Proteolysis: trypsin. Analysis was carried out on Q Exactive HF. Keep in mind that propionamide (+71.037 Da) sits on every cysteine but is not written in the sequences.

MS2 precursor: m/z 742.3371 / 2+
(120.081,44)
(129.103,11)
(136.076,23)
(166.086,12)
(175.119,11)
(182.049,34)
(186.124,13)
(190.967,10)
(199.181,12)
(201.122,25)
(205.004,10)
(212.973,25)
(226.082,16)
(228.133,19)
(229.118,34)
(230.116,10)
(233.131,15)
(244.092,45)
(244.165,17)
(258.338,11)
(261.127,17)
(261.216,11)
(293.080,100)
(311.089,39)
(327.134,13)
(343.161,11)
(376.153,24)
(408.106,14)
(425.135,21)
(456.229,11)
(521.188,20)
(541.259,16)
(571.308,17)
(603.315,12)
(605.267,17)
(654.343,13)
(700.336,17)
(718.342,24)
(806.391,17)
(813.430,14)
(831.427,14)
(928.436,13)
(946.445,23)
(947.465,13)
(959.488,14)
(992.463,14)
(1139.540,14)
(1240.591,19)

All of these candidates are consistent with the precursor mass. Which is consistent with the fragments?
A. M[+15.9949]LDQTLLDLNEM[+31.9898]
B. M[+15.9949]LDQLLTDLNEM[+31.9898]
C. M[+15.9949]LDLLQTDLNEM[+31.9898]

A
How many b and y ions does each candidate match? 9 for A, 7 for B and 7 for C.

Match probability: 0.90
Explained peaks: y_1 182.049, int(LD-CO) 201.122, int(LN) 228.133, int(LD) 229.118, a_2 233.131, int(DQ) 244.092, b_2 261.127, y_2-H2O 293.080, y_2 311.089, int(DLN) 343.161, b_3 376.153, y_3-NH3 408.106, y_3 425.135, y_4-NH3 521.188, b_5-CH4SO 541.259, b_5 605.267, b_6-CH4SO 654.343, b_6-H2O 700.336, b_6 718.342, b_7-H2O 813.430, b_7 831.427, b_8-H2O 928.436, b_8 946.445